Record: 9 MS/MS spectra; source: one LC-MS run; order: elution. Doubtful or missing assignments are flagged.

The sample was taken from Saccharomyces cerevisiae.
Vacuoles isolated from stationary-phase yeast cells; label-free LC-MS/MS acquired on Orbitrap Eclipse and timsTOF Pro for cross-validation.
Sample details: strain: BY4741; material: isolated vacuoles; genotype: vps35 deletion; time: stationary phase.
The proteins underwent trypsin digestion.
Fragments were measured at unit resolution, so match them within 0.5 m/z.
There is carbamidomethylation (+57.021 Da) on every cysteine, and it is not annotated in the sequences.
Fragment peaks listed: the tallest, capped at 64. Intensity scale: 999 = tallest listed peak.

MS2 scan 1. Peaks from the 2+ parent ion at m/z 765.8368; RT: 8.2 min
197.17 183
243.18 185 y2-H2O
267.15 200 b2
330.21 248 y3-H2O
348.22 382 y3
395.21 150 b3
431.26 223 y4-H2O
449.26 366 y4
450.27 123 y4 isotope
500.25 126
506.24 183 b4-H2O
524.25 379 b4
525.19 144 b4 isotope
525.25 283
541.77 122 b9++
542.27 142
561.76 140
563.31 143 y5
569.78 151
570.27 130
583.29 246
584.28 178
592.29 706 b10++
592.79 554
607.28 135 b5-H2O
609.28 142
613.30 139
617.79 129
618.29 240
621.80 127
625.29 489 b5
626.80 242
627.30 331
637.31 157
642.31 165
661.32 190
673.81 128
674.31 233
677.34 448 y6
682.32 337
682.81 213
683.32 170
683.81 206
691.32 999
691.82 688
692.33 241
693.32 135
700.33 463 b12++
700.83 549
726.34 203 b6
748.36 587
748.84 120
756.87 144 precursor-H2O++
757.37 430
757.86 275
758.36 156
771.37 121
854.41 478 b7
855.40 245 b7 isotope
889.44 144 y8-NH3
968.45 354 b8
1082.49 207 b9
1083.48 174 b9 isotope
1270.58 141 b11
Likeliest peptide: EHQETTQNNTSEL - 99%
Mods: none
Precursor error: -0.2 ppm
Intensity explained: 43%

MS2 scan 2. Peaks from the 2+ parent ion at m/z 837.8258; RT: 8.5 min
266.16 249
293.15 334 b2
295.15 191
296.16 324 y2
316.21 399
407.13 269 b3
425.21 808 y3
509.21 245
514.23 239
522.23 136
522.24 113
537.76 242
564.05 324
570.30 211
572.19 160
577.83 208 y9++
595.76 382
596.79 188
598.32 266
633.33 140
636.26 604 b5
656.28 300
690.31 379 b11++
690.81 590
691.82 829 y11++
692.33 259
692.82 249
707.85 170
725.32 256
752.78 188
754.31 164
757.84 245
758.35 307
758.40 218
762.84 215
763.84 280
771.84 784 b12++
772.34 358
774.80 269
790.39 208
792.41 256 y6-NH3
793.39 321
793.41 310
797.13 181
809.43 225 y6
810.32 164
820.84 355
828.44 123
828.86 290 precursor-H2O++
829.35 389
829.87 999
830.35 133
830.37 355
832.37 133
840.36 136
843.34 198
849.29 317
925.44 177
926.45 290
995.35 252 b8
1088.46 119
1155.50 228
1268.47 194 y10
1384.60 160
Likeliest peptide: YENNDDDERVEYN - 99%
Mods: none
Precursor error: -4.2 ppm
Intensity explained: 31%

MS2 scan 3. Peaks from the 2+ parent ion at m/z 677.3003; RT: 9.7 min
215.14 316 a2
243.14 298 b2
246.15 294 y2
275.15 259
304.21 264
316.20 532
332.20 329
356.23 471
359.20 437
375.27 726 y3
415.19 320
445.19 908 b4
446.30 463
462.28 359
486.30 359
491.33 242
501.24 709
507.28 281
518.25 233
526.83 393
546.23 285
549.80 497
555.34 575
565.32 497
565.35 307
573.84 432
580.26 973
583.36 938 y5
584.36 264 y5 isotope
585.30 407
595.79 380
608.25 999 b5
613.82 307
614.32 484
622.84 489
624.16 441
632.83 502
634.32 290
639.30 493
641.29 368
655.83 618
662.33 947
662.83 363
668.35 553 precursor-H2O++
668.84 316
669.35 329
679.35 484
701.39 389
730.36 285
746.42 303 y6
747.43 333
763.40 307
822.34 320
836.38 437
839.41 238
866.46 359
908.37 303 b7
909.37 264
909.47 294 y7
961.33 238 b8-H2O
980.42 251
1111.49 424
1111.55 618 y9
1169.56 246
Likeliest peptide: [+26.0157]-SESDYYHAEVK - 80% or other - 20%

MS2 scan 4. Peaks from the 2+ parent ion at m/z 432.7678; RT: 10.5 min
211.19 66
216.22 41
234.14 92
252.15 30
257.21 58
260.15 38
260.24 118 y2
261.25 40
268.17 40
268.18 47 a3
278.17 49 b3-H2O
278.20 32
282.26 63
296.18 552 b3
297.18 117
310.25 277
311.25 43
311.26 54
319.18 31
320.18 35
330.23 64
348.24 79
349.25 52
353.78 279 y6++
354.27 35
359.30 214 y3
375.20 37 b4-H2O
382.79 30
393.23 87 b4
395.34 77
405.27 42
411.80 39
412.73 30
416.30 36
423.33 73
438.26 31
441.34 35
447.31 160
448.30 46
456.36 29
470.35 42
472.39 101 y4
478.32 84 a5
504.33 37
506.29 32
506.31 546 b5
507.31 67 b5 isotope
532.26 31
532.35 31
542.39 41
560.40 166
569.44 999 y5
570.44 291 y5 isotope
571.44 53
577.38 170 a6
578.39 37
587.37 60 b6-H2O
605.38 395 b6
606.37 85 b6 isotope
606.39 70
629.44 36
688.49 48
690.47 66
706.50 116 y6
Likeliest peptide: TGHPLVLK - 99%
Mods: none
Precursor error: -2.1 ppm
Intensity explained: 62%

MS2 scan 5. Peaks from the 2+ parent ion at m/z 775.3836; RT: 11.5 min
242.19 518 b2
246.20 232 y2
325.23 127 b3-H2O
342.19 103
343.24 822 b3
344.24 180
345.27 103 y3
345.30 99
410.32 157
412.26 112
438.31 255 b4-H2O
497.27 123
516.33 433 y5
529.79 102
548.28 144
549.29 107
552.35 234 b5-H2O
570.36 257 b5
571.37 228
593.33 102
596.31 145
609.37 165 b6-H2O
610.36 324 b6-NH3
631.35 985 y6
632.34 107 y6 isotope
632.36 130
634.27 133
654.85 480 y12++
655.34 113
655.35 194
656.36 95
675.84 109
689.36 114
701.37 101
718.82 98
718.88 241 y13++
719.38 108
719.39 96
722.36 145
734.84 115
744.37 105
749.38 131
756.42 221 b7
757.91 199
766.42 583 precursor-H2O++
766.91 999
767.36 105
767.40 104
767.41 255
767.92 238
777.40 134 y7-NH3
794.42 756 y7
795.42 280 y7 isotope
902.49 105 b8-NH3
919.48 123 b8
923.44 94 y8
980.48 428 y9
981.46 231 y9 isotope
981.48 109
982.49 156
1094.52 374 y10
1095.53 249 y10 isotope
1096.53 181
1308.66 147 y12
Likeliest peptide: LQTINGEYN[+0.9840]GNVAR - 98%
Mods: deamidation on N9
Precursor error: -0.4 ppm
Intensity explained: 61%

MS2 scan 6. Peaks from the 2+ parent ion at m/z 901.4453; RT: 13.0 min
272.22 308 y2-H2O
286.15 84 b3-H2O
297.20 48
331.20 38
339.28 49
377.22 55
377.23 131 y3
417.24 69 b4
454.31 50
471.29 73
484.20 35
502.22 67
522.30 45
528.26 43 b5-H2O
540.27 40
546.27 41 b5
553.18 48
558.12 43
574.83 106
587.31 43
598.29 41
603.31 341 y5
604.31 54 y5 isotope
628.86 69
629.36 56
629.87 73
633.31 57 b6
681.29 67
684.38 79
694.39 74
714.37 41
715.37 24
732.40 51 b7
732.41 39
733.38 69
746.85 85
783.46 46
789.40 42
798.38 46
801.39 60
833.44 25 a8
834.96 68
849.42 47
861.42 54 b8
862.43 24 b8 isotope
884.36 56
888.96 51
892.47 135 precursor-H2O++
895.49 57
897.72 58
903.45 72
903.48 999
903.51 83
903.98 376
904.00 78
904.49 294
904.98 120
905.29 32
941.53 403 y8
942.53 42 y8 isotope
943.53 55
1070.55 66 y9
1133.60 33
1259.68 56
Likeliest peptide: SSEIESVEPLKPESDR - 85% or other - 15%
Mods: none
Precursor error: +1.1 ppm
Intensity explained: 32%

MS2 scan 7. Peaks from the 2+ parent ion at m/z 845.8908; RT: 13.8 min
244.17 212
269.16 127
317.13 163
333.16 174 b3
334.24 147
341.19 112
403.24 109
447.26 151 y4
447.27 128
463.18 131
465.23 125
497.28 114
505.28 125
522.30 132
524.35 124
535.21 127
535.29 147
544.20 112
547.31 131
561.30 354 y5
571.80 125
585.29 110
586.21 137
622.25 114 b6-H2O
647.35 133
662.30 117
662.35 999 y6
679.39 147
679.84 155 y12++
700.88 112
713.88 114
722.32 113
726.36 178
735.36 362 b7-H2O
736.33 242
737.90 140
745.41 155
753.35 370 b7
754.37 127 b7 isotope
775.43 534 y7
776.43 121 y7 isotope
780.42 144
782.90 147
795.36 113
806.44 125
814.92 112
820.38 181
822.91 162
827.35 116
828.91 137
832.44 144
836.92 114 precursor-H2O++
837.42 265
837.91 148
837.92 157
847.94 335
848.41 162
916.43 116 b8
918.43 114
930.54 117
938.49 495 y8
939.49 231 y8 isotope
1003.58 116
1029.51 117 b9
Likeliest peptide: AM[+15.9949]NGSYLYITNDQGK - 85% or other - 15%
Mods: oxidation on M2
Precursor error: +0.1 ppm
Intensity explained: 40%

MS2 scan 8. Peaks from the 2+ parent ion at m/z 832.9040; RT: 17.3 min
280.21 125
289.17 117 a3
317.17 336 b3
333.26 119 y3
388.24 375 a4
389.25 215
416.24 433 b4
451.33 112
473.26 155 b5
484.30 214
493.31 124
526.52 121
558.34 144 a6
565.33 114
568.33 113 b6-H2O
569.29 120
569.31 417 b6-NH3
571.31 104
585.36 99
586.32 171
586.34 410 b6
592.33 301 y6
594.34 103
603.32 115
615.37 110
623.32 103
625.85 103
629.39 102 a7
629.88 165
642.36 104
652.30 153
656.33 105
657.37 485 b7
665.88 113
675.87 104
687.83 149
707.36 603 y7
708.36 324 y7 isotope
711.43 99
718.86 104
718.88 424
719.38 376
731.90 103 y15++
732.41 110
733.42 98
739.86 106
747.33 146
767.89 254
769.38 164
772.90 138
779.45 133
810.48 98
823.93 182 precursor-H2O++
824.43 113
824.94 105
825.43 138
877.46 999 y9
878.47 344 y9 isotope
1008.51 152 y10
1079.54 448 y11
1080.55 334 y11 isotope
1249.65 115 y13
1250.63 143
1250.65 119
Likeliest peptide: MANVGIAMGIN[+0.9840]GSDVSK - 98%
Mods: deamidation on N11
Precursor error: +1.5 ppm
Intensity explained: 55%

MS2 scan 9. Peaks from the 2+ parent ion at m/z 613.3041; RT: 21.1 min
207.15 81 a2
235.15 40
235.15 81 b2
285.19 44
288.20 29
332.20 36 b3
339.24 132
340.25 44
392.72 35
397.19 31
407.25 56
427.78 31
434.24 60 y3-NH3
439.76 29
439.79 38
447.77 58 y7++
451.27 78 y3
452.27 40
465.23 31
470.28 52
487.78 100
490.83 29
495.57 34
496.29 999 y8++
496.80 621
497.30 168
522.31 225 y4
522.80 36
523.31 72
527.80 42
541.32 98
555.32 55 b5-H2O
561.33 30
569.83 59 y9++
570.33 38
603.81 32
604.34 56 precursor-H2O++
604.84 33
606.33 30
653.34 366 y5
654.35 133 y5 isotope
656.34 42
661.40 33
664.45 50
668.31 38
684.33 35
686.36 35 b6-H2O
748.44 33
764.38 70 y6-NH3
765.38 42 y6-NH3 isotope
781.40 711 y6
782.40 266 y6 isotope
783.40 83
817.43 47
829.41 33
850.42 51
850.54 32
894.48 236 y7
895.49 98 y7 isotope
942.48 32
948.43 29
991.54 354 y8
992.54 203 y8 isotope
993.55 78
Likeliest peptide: SFPLQMAFER - 99%
Mods: none
Precursor error: -2.0 ppm
Intensity explained: 62%